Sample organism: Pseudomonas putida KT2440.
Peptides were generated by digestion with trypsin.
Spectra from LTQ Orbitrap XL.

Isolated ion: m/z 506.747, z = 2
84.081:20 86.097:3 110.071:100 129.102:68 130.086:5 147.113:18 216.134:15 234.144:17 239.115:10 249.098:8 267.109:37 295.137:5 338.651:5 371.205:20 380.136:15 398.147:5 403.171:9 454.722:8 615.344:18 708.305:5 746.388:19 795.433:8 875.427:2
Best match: HEMPAAAASK
Assignment confidence: 0.99
Other candidates: none in contention
Theoretical neutral mass: 1011.4808 Da | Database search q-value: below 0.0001 | Measured neutral mass: 1011.479 Da | Order not fixed by the main ion series: P4-A7
Marked peaks: 84.081 = Imm-K-NH3; 110.071 = Imm-H; 129.102 = y1-H2O; 130.086 = y1-NH3; 147.113 = y1; 216.134 = y2-H2O; 234.144 = y2; 239.115 = a2; 249.098 = b2-H2O; 267.109 = b2; 380.136 = b3-H2O; 398.147 = b3; 615.344 = y7; 708.305 = b7; 746.388 = y8; 875.427 = y9